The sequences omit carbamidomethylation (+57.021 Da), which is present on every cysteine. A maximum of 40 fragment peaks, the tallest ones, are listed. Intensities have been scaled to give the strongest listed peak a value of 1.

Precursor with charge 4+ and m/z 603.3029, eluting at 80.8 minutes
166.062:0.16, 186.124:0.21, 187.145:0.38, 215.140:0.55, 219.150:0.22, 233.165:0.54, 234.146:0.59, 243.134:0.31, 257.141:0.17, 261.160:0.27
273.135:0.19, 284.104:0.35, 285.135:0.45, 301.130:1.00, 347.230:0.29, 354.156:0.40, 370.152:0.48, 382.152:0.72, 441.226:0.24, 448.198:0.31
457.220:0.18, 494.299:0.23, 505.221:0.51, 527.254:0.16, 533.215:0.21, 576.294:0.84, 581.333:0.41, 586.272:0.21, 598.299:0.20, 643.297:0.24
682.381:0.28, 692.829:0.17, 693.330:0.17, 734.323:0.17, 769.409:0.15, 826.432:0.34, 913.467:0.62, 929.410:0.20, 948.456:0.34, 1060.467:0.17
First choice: LEFHATN[Deamidated]DNKNVLSGSTSFISK
Est. probability: 0.80
Not ruled out: LEFHATNDN[Deamidated]KNVLSGSTSFISK (0.10)
Positional isomers that this scan does not fully resolve.
What each peak is (top candidate): a2+ = 215.140; y2+ = 234.146; b2+ = 243.134; y3+ = 347.230; int(FHAT) = 457.220; y4+ = 494.299; b4+ = 527.254; y5+ = 581.333; b10++ = 586.272; b5+ = 598.299; b11++ = 643.297; y6+ = 682.381; b12++ = 692.829; b12++ isotope = 693.330; y7+ = 769.409; y8+ = 826.432; y9+ = 913.467; b8+ = 929.410

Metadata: This sample is of Bombyx mori origin. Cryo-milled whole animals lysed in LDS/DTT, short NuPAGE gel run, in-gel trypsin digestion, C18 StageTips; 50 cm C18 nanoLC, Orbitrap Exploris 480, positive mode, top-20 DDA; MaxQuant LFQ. Sample conditions: material: whole animal; time: egg, freshly laid (white); stage: egg. Proteolysis: trypsin. Instrument: Orbitrap Exploris 480, HCD.